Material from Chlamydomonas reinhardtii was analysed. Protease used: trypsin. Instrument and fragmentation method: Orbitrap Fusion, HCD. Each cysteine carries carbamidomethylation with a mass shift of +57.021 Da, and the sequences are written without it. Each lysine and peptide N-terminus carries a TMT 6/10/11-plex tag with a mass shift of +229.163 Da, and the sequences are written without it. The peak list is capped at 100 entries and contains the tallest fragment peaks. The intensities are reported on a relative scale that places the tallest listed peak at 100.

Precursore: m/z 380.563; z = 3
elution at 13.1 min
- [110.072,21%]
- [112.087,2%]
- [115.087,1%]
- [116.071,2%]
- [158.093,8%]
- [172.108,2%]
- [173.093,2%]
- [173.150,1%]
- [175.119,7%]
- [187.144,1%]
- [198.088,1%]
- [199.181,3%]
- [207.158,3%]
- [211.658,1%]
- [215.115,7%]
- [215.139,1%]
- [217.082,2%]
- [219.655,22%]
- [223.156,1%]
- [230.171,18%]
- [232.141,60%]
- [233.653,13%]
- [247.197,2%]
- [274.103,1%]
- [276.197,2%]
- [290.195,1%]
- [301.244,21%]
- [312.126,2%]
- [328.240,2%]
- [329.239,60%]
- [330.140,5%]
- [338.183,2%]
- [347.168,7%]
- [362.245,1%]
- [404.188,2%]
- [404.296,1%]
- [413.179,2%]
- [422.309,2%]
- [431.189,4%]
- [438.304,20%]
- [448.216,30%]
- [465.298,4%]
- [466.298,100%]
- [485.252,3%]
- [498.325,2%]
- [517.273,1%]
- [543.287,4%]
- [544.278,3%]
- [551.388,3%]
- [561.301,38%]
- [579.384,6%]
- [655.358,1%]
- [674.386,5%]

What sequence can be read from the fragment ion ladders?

Precursor (3+) at m/z 380.563: neutral mass 1138.667 Da.

y series, C-terminal residue first, counted from water plus a proton (19.018):
y1 175.119: +156.101 = R
y2 232.141: +57.022 = G
y3 347.168: +115.027 = D
y4 448.216: +101.048 = T
y5 561.301: +113.085 = L/I
y6 674.386: +113.085 = L/I
From the end of the y ladder to the whole peptide (MH+): 465.29 = a mass that would fit H + V, after taking off the terminal +229.16

Series: b; read from: N-terminus; start: a proton (1.007):
b1 329.239: +328.232 = V with the terminal +229.16
b2 466.298: +137.059 = H
b3 579.384: +113.086 = L/I

The spectrum matches VHILTDGR, whose calculated mass is 1138.666 Da. Telling L from I takes more than these masses.

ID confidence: high, 99%
Interpreted peaks:
175.12 → y1
232.14 → y2
347.17 → y3
448.22 → y4
561.30 → y5
674.39 → y6
329.24 → b1
466.30 → b2
233.65 → b2++
579.38 → b3
290.20 → b3++
158.09 → y1-NH3
215.12 → y2-NH3
330.14 → y3-NH3
431.19 → y4-NH3
543.29 → y5-H2O
544.28 → y5-NH3
301.24 → a1
438.30 → a2
551.39 → a3
187.14 → int(LT-CO)
215.14 → int(LT)
217.08 → int(TD)
274.10 → int(TDG)
110.07 → imm(H)
112.09 → imm(R-NH3)
230.17 → intact tag